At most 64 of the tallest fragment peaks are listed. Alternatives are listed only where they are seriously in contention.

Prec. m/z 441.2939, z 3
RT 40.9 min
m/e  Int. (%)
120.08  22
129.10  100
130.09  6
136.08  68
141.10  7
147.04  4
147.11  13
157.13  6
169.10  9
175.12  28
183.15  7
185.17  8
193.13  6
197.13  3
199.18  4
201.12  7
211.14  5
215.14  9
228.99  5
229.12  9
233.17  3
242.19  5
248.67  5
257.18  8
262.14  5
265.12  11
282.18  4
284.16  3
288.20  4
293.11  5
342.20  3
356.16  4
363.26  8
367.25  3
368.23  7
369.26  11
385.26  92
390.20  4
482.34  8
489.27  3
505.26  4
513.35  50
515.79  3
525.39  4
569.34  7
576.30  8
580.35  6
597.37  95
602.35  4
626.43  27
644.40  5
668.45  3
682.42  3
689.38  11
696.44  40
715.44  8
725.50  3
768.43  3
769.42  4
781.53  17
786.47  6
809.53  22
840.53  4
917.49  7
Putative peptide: RIVLDVLKPIR, medium, 70%; RLVLDVLKPIR, very low, 25%
Precursor neutral mass: 1320.860 Da
Ions assigned (best match):
b_5	597.37
y_3	385.26
y_4	513.35
b_6	696.44
y_1	175.12
y_5	626.43
b_7	809.53
a_7	781.53
b_3	369.26
int. LD	229.12
b_4	482.34
y_4²⁺	257.18
y_6²⁺	363.26
int. LD-CO	201.12
int. PI-CO	183.15
y_3-NH3	368.23
y_3²⁺	193.13
b_5-NH3	580.35
int. LK	242.19
y_4-NH3²⁺	248.67
int. PI	211.14
y_7	840.53
y_2	288.20
y_6	725.50
a_6	668.45
y_3-H2O	367.25
b_4-NH3²⁺	233.17

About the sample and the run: Sample details: organism: Metallosphaera javensis and Candidatus Micrarchaeota ARM-1; material: whole cells; treatment: co-culture with symbiont ARM-1. Digestion of the proteins employed trypsin. Tandem mass spectra were obtained on Orbitrap Exploris 480 by means of HCD fragmentation.